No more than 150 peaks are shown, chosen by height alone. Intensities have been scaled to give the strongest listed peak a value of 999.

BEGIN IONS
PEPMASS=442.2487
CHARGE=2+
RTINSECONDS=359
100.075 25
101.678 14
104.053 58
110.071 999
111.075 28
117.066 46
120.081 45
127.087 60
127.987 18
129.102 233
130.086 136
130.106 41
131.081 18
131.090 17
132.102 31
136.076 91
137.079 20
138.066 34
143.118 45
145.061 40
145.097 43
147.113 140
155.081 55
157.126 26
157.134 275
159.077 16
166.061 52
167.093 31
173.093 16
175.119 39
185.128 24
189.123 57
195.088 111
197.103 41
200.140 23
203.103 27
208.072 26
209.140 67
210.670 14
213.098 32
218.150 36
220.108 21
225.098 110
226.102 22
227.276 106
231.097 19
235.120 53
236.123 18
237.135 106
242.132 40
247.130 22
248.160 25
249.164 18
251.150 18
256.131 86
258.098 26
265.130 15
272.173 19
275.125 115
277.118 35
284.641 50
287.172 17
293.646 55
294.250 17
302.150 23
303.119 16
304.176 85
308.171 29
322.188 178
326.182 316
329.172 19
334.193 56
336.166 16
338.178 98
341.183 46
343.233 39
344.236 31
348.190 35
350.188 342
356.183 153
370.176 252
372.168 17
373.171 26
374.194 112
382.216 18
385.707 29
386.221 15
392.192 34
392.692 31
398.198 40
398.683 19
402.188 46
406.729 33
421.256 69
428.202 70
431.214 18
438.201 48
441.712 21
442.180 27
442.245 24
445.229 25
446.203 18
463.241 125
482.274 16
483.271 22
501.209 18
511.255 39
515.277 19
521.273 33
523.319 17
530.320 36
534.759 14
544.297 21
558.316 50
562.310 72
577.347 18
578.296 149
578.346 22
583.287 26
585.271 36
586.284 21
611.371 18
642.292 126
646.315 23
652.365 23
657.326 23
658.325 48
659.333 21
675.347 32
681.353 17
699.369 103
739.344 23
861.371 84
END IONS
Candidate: AIHVHHGL (almost certain, 99%)
Modified residues: none; Chemical formula: C40H62N14O9; Calculated monoisotopic mass: 882.4824 Da; Precursor mass error: +0.5 ppm; Explained intensity: 39%; Measured neutral mass: 882.483 Da; Peptide ends: one end was not made by the enzyme; Residues the ladder does not order: none
Assigned peaks: 110.07 (imm. H), 350.19 (y6²⁺), 326.18 (y3), 157.13 (a2), 322.19 (b3), 463.24 (y4), 374.19 (internal HVH), 699.37 (y6), 304.18 (b3-H2O), 562.31 (y5), 421.26 (b4), 189.12 (y2), 558.32 (b5), 511.26 (internal HVHH), 530.32 (a5), 348.19 (b6²⁺), 406.73 (y7²⁺), 132.10 (y1), 308.17 (y3-H2O), 111.08 (imm. H isotope), 445.23 (y4-H2O), 185.13 (b2), 431.21 (internal VHHG)

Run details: The proteins underwent trypsin digestion. Fragmentation type: HCD.